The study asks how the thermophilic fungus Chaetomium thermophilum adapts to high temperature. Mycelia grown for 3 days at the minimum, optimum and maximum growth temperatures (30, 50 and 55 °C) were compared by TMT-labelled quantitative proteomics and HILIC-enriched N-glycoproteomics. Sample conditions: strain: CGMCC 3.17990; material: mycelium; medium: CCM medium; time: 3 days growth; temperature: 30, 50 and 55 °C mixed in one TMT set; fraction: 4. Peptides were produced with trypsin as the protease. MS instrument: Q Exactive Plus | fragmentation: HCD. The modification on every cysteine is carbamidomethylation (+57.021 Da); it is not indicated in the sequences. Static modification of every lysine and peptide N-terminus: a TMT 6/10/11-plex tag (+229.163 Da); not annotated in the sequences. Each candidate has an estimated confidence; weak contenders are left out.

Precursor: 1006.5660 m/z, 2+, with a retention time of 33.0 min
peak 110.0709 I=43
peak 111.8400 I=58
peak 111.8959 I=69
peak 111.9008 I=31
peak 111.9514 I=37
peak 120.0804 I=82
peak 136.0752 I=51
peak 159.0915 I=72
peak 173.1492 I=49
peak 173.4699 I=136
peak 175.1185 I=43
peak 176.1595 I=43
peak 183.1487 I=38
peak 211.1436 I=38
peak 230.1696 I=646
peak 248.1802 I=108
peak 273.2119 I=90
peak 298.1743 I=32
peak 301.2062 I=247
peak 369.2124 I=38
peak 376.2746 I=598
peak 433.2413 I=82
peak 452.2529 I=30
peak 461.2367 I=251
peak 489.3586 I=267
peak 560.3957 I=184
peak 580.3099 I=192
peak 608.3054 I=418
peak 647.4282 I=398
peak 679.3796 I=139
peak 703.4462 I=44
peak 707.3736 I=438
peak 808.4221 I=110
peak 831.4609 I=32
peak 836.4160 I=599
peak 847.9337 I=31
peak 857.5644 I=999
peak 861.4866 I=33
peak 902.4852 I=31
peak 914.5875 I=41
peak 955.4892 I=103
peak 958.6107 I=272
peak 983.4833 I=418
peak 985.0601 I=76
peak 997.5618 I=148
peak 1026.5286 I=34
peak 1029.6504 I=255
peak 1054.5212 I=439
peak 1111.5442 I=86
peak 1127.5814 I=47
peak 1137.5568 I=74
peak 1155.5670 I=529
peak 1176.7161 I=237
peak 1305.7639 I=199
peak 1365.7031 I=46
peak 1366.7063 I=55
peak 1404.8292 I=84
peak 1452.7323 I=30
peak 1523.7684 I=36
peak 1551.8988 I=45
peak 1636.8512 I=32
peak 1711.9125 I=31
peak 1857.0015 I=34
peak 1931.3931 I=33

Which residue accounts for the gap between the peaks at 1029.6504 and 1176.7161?
The gap amounts to 147.0657; the matching residue is phenylalanine (F) at residue mass 147.0684.

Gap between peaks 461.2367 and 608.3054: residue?
The match is phenylalanine (F): gap 147.0687, residue mass 147.0684.

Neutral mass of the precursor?
2011.117 Da, which is the difference m/z − 1.00728 multiplied by 2.

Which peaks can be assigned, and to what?
- y1, 376.2746
- y2, 489.3586
- y3, 560.3957
- y4, 647.4282
- y6, 857.5644
- y7, 958.6107
- y8, 1029.6504
- y9, 1176.7161
- y10, 1305.7639
- y11, 1404.8292
- y12, 1551.8988
- y13, 1711.9125
- b1, 301.2062
- b2, 461.2367
- b3, 608.3054
- b4, 707.3736
- b5, 836.4160
- b6, 983.4833
- b7, 1054.5212
- b8, 1155.5670
- b10, 1365.7031
- b11, 1452.7323
- b12, 1523.7684
- b13, 1636.8512
- b8-H2O, 1137.5568
- a1, 273.2119
- a2, 433.2413
- a3, 580.3099
- a4, 679.3796
- a5, 808.4221
- a6, 955.4892
- a7, 1026.5286
- p-H2O(2+), 997.5618
- int PI-CO, 183.1487
- int PI, 211.1436
- int PIS, 298.1743
- int PISA, 369.2124
- imm(F), 120.0804
- intact tag, 230.1696
- b10+i, 1366.7063

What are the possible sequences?
ACFVEFATPISALK
Estimated probability: 0.99

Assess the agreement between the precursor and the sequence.
Theory gives m/z 1006.5682; the error is then -2.2 ppm.

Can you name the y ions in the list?
y1, y2, y3, y4, y6, y7, y8, y9, y10, y11, y12 and y13.